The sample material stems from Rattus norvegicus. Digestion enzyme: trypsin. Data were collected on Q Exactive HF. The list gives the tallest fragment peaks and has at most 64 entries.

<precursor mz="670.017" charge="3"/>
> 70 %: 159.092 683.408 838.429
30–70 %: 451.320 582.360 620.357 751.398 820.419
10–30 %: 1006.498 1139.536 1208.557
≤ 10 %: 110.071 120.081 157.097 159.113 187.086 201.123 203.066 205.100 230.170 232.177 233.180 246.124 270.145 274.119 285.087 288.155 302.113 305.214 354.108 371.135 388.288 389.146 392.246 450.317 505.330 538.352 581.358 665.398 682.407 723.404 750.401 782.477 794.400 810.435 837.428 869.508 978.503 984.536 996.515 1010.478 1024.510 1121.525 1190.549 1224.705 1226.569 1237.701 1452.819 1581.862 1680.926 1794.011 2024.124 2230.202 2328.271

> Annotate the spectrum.
451.320 [y1], 582.360 [y2], 683.408 [y3], 782.477 [y4], 869.508 [y5], 984.536 [y6], 392.246 [b1], 505.330 [b2], 620.357 [b3], 751.398 [b4], 838.429 [b5], 1024.510 [b6], 1139.536 [b7], 1226.569 [b8], 665.398 [y3-H2O], 820.419 [b5-H2O], 1006.498 [b6-H2O], 1121.525 [b7-H2O], 1208.557 [b8-H2O], 723.404 [a4], 810.435 [a5], 996.515 [a6], 201.123 [int(VT)], 203.066 [int(DS)], 246.124 [int(SW-CO)], 270.145 [int(SVT-H2O)], 274.119 [int(SW)], 288.155 [int(SVT)], 302.113 [int(WD)], 371.135 [int(SWD-H2O)], 389.146 [int(SWD)], 159.092 [W immonium], 305.214 [whole tag]

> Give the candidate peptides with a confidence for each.
#1 [TMTpro]-SIDMSWDSVTMK[TMTpro] (99%)

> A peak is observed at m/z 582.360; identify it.
The peak at m/z 582.360 comes from y2, that is, the last 2 residues (MK), charge 1+.

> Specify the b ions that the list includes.
b1, b2, b3, b4, b5, b6, b7 and b8.

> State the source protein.
Poly(U)-binding-splicing factor PUF60 (Puf60, Q9WV25), residues 162 to 173.